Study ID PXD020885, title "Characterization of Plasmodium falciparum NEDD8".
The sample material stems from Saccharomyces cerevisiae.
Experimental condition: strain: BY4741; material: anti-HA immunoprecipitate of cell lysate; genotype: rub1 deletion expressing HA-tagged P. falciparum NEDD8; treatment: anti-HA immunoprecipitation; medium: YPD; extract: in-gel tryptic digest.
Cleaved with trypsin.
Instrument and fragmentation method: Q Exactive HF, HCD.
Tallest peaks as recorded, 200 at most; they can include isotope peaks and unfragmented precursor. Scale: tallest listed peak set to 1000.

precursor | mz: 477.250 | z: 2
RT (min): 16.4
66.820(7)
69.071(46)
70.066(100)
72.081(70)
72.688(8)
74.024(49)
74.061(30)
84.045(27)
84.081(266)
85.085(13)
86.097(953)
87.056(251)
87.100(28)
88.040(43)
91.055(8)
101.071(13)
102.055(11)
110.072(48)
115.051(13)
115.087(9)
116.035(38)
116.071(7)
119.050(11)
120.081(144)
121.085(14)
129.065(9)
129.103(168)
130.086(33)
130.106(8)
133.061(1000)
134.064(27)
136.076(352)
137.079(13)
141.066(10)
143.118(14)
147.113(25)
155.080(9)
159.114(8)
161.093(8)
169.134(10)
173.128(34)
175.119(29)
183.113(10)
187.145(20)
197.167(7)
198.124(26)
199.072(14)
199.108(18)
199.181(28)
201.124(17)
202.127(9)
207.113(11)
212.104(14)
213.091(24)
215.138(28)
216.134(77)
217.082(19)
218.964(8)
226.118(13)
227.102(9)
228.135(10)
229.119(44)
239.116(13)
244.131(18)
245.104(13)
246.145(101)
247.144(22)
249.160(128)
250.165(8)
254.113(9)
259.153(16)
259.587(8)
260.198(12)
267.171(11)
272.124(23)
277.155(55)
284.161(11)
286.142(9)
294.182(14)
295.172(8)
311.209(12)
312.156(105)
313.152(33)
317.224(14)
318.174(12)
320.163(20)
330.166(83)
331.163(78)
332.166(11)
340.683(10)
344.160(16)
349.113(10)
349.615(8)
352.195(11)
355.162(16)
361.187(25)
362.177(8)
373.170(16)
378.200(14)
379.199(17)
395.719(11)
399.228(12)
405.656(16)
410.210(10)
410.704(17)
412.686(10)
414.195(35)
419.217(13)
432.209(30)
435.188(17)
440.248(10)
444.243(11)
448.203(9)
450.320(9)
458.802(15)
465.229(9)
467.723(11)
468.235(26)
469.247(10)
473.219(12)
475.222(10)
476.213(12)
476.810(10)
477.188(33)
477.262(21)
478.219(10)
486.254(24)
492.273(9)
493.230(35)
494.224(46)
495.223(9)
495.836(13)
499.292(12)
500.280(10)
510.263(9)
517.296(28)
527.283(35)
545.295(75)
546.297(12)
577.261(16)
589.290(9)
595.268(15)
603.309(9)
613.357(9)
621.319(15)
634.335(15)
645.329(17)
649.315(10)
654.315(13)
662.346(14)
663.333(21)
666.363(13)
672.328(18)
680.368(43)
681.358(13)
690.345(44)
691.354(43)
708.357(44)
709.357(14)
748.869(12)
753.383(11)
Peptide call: SKDTLYIN
How sure: very strong, 99%
Alternatives: none
PTMs: none
Molecular formula: C42H68N10O15
Theoretical neutral mass: 952.4866 Da
Bond coverage: 6 of 7
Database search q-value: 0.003
Protein's organism: Saccharomyces cerevisiae
Neutral mass: 952.485 Da
Specificity: one end was not made by the enzyme
Order not fixed by the main ion series: S1-K2
Marked peaks: 74.06 [imm. T], 84.08 [imm. K-NH3], 85.09 [imm. K-NH3 isotope], 86.10 [imm. L/I], 87.06 [imm. N], 87.10 [imm. L/I isotope], 88.04 [imm. D], 115.05 [y1-H2O], 116.04 [y1-NH3], 133.06 [y1], 134.06 [y1 isotope], 136.08 [imm. Y], 137.08 [imm. Y isotope], 187.15 [internal TL-CO], 198.12 [b2-H2O], 199.07 [internal DT-H2O], 199.11 [b2-NH3], 215.14 [internal TL], 216.13 [b2], 217.08 [internal DT], 228.14 [y2-H2O], 229.12 [y2-NH3], 244.13 [internal KD], 246.15 [y2], 249.16 [internal LY-CO], 250.17 [internal LY-CO isotope], 277.16 [internal LY], 312.16 [internal DTL-H2O], 313.15 [b3-H2O], 330.17 [internal DTL], 331.16 [b3], 332.17 [b3 isotope], 378.20 [internal TLY], 414.20 [b4-H2O], 432.21 [b4], 493.23 [internal DTLY], 517.30 [a5], 527.28 [b5-H2O], 545.30 [b5], 546.30 [b5 isotope], 690.35 [b6-H2O], 708.36 [b6], 709.36 [b6 isotope]